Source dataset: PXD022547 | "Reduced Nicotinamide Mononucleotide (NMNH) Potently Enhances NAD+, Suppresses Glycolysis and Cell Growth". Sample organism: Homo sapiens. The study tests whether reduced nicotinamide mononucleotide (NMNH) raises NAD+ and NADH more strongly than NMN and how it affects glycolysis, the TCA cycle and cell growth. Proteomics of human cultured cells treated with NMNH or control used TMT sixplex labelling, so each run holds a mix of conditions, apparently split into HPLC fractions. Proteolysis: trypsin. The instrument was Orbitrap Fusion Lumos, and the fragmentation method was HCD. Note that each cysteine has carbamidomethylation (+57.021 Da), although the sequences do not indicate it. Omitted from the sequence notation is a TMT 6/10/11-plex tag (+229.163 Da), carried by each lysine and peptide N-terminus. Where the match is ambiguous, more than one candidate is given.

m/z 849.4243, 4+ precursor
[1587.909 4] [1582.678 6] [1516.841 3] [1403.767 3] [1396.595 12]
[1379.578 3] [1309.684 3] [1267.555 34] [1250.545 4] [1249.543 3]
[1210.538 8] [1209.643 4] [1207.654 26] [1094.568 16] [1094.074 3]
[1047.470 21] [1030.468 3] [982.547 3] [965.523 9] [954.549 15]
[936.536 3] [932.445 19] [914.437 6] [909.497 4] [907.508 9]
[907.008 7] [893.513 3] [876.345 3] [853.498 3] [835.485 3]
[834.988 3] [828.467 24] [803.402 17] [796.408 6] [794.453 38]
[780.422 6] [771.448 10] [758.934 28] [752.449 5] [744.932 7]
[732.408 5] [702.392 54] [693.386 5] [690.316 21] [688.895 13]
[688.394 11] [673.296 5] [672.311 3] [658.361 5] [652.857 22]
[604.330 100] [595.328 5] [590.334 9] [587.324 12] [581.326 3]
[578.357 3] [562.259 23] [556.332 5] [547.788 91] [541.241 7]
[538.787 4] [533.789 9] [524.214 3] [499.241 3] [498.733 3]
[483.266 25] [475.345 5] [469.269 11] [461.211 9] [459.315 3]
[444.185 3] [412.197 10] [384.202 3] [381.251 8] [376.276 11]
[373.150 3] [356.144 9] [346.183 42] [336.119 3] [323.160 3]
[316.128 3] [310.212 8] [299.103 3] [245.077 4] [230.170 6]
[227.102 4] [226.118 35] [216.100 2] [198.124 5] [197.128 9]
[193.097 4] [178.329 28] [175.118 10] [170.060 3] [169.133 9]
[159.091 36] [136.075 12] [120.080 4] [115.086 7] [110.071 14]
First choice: ELDALGHELPVLAPQWEGYDELQTDGNR
Probability correct: 0.99
Not ruled out: nothing close
Modifications: only the fixed ones
Formula: C147[13C]4H229N38[15N]O50
Precursor mass error: +0.0 ppm
Bonds covered: 23 of 27
Matched peaks:
* 110.071 = immonium H
* 136.075 = immonium Y
* 159.091 = immonium W
* 169.133 = PV-CO internal
* 175.118 = y1
* 197.128 = PV internal
* 198.124 = PQ-CO internal
* 226.118 = PQ internal
* 230.170 = whole tag
* 245.077 = DE internal
* 310.212 = LPV internal
* 316.128 = WE internal
* 336.119 = GYD internal
* 346.183 = y3
* 373.150 = WEG internal
* 381.251 = PVLA internal
* 412.197 = PQW internal
* 444.185 = y4-NH3
* 461.211 = y4
* 483.266 = b7(2+)
* 538.787 = b8-H2O(2+)
* 541.241 = PQWE internal
* 547.788 = b8(2+)
* 562.259 = y5
* 587.324 = b3
* 595.328 = b9-H2O(2+)
* 604.330 = b9(2+)
* 652.857 = b10(2+)
* 658.361 = b4
* 672.311 = y6-H2O
* 673.296 = y6-NH3
* 690.316 = y6
* 693.386 = b11-H2O(2+)
* 702.392 = b11(2+)
* 758.934 = b12(2+)
* 771.448 = b5
* 794.453 = b13(2+)
* 803.402 = y7
* 828.467 = b6
* 907.008 = b15(2+)
* 907.508 = b15(2+) iso1
* 914.437 = y8-H2O
* 932.445 = y8
* 965.523 = b7
* 1047.470 = y9
* 1094.568 = b8
* 1207.654 = b9
* 1210.538 = y10
* 1249.543 = y11-H2O
* 1250.545 = y11-H2O iso1
* 1267.555 = y11
* 1379.578 = y12-NH3
* 1396.595 = y12
* 1403.767 = b11
* 1582.678 = y13
* 1587.909 = b13